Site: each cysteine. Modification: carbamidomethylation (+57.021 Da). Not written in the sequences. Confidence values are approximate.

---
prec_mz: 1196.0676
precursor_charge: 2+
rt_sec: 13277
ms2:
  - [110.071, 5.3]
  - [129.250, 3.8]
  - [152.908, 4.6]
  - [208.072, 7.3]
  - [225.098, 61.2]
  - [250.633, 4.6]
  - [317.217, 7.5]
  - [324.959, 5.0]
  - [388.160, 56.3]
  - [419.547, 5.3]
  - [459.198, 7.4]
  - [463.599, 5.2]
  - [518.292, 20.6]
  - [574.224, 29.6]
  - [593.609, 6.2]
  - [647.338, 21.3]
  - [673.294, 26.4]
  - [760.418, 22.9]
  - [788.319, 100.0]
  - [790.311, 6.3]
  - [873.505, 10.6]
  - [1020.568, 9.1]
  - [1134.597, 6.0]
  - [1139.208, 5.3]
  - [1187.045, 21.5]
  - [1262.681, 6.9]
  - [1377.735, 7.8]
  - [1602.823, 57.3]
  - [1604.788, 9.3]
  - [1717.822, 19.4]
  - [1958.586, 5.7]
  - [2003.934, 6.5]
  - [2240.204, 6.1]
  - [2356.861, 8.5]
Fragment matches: 110.071 immonium H | 225.098 b2 | 317.217 y3 | 388.160 b3 | 459.198 b4 | 518.292 y5 | 574.224 b5 | 647.338 y6 | 673.294 b6 | 760.418 y7 | 788.319 b7 | 873.505 y8 | 1020.568 y9 | 1134.597 y10 | 1187.045 p-NH3^2+ | 1262.681 y11 | 1602.823 y14 | 1717.822 y15
Candidate sequences:
- SHYADVDPENQNFLLESNLGK picked at isotope +1, probability 0.90
Share of listed intensity explained: 83%; Backbone bonds with an ion: 14 of 20; Taxon: Homo sapiens; Measured neutral mass: 2390.121 Da (M+1 peak); Order not shown by the fragments: S1-H2, P8-N10, S17-N18, L19-K21

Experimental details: Sample species: Homo sapiens. Experimental condition: strain: HCT116; material: cells; medium: SILAC RPMI 1640 with dialysed fetal bovine serum; method: triple SILAC, Q Exactive DDA Top12 proteome. Proteolysis was carried out with trypsin. Peptides were fragmented with HCD.